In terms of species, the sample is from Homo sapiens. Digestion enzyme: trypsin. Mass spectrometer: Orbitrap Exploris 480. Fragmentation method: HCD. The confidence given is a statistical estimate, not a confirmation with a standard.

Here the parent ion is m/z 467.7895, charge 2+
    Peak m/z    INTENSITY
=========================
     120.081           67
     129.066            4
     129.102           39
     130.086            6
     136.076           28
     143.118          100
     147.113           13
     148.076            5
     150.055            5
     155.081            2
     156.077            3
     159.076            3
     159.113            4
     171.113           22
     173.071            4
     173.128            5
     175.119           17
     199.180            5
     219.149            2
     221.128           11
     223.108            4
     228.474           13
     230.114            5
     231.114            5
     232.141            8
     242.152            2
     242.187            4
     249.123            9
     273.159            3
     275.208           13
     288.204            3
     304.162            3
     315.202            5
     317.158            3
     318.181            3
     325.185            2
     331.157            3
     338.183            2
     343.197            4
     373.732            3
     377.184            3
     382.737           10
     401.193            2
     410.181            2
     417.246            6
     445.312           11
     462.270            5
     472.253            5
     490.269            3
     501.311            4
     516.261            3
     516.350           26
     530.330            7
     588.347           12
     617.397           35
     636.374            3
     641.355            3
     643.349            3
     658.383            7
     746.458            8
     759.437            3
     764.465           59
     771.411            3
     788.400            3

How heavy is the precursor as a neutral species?
933.564 Da, obtained as 2 × (m/z − 1.00728).

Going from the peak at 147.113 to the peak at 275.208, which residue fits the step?
The step is 128.095; lysine (K) has residue mass 128.095 and matches it.

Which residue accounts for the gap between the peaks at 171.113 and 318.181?
Between the peaks lies a gap of 147.068, matching phenylalanine (F), for which the residue mass is 147.068.

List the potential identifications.
GIFTAGLKK (confident)

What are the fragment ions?
143.118: a2
120.081: Imm-F
764.465: y7
129.102: y1-H2O
617.397: y6
516.350: y5
171.113: b2
147.113: y1
275.208: y2
221.128: int(FT-CO)
445.312: y4
382.737: y7²⁺
249.123: int(FT)
746.458: y7-H2O
130.086: y1-NH3
462.270: a5
231.114: int(FT-H2O)
472.253: b5-H2O
230.114: int(TAG)
343.197: int(TAGL)
242.187: int(LK)
129.066: int(AG)
373.732: y7-H2O²⁺
490.269: b5
318.181: b3
377.184: int(FTAG)

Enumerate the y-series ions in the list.
y1, y2, y4, y5, y6 and y7.

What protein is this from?
Isoform 3 of Phosphatidate cytidylyltransferase, mitochondrial (TAMM41, Q96BW9-3), residues 308 to 316.

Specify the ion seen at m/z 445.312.
m/z: 445.312 | Ion: y4 | Description: the last 4 residues (GLKK), charge 1+

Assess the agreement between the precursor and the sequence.
Calc. m/z 467.7897, error -0.3 ppm.